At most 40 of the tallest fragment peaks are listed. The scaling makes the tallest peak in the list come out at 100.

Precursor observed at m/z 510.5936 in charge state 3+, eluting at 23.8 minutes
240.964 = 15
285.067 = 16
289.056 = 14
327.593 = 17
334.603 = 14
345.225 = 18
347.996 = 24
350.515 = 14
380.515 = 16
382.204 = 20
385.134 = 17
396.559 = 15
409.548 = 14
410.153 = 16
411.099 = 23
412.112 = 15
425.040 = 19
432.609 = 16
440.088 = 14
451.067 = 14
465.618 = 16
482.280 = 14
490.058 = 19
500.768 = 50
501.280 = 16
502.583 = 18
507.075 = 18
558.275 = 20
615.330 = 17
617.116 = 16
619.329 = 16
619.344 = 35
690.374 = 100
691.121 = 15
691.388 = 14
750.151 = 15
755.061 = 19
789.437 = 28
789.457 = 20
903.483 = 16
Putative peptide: DSVLDPNVAHHLGR
Estimated confidence: 99%
PTMs: none; Elemental formula: C65H104N22O21; Calculated monoisotopic mass: 1528.7746 Da; Mass error: -10.2 ppm; Cleavages seen: 8 of 13; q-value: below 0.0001
Fragment assignments: 345.225 y3, 382.204 internal-PNVA, 482.280 y4, 500.768 y9(2+), 558.275 y10(2+), 619.344 y5, 690.374 y6, 789.457 y7, 903.483 y8

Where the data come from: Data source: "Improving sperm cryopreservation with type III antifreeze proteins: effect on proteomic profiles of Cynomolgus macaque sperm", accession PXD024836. Digestion protease: trypsin. The mass spectrometer was timsTOF Pro.